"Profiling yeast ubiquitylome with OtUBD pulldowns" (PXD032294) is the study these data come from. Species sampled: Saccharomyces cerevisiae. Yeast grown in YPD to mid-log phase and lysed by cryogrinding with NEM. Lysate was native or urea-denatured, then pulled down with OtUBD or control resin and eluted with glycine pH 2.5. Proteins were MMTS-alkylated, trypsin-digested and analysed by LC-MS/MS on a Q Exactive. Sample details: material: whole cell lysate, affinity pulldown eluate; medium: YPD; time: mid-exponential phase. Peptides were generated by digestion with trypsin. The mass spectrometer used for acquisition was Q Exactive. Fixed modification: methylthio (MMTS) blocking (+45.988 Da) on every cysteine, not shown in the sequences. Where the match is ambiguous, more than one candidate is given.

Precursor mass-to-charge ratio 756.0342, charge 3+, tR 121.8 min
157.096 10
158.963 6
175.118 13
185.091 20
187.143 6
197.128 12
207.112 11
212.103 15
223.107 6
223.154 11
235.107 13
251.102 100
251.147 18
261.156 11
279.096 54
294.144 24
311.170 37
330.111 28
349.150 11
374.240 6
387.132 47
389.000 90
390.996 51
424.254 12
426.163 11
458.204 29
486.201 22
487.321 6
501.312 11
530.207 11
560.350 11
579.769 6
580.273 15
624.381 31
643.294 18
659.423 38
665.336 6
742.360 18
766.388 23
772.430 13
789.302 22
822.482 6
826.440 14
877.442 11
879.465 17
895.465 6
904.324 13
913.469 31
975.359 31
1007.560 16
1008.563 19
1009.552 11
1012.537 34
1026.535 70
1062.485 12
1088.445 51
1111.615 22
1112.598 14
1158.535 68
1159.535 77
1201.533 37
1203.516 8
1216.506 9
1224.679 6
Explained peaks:
  261.156 y2
  374.240 y3
  487.321 y4
  624.381 y5
  826.440 y7
  913.469 y8
  1012.537 y9
  1111.615 y10
  1224.679 y11
  877.442 y16^2
  279.096 b2
  426.163 b3
  895.465 y8-H2O
  251.102 a2
  530.207 internal-PSSEE
  643.294 internal-PSSEEL
Peptide: DYFSPSSEELVVSSN[Deamidated]HLLNK 0.95
Molecular formula: C100H152N24O36; Precursor mass error: +0.3 ppm; Matched intensity: 25%; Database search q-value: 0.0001; Species: Saccharomyces cerevisiae; Order not fixed by the main ion series: D1-Y2, P5-E9, S14-N15, N19-K20